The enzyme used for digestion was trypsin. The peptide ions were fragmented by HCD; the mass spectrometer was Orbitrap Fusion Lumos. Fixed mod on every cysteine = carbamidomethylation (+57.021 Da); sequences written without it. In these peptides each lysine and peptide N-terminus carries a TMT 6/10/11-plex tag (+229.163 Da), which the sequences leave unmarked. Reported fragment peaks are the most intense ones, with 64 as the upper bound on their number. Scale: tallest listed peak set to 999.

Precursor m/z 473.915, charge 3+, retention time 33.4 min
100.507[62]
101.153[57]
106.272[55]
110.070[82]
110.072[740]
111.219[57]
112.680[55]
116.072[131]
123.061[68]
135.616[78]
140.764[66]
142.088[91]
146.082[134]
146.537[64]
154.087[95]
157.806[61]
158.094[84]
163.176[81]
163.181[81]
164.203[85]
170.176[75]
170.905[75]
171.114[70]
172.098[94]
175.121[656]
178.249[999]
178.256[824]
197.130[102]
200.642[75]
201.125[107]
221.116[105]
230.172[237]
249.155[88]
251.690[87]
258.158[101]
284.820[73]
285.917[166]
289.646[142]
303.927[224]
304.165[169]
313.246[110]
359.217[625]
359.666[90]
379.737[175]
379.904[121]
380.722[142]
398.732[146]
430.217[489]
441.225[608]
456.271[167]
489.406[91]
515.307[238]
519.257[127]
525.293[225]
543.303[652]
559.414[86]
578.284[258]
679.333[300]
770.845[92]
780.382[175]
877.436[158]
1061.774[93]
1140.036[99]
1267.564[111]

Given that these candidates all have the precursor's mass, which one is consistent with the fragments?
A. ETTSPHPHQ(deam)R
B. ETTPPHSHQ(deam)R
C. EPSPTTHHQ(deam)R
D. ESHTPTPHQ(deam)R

The answer is C.

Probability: 0.99
Fragment annotation: 110.072 (imm H), 158.094 (y1-NH3), 175.121 (y1), 221.116 (y3++), 230.172 (whole tag), 289.646 (y4++), 304.165 (y2), 359.217 (b1), 430.217 (y7-H2O++), 441.225 (y3), 456.271 (b2), 515.307 (a3), 525.293 (b3-H2O), 543.303 (b3), 578.284 (y4), 679.333 (y5), 780.382 (y6), 877.436 (y7)